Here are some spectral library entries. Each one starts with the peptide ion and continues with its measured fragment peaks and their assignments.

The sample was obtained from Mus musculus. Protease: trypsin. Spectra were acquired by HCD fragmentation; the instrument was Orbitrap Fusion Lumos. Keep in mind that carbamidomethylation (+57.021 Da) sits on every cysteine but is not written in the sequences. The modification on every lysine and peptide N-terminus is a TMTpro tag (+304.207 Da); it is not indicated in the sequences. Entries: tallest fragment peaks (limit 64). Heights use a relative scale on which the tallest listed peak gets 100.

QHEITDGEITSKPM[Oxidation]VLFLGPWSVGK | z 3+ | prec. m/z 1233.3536
- Mz 115.192 Int 4
- Mz 117.183 Int 5
- Mz 121.367 Int 4
- Mz 146.869 Int 5
- Mz 173.277 Int 6
- Mz 175.190 Int 6
- Mz 178.196 Int 7
- Mz 178.258 Int 100
- Mz 178.268 Int 24
- Mz 200.935 Int 6
- Mz 204.087 Int 8
- Mz 230.170 Int 23
- Mz 232.914 Int 6
- Mz 234.777 Int 7
- Mz 273.345 Int 6
- Mz 301.174 Int 6
- Mz 305.214 Int 21 <cleaved tag>
- Mz 388.289 Int 15
- Mz 433.272 Int 21 <b1>
- Mz 451.320 Int 24 <y1>
- Mz 508.343 Int 48 <y2>
- Mz 570.333 Int 20 <b2>
- Mz 607.409 Int 20 <y3>
- Mz 607.796 Int 7 <b8(2+)>
- Mz 618.057 Int 8
- Mz 635.410 Int 9
- Mz 671.784 Int 7
- Mz 694.440 Int 26 <y4>
- Mz 699.374 Int 23 <b3>
- Mz 724.248 Int 8
- Mz 812.458 Int 10 <b4>
- Mz 948.005 Int 6
- Mz 965.537 Int 9 <b12-H2O(2+)>
- Mz 974.268 Int 6
- Mz 974.532 Int 19 <b12(2+)>
- Mz 977.574 Int 21 <y6>
- Mz 1028.535 Int 21 <b6>
- Mz 1034.596 Int 22 <y7>
- Mz 1114.104 Int 10
- Mz 1147.677 Int 9 <y8>
- Mz 1170.663 Int 9
- Mz 1214.587 Int 13 <b8>
Confidence in the match: 99%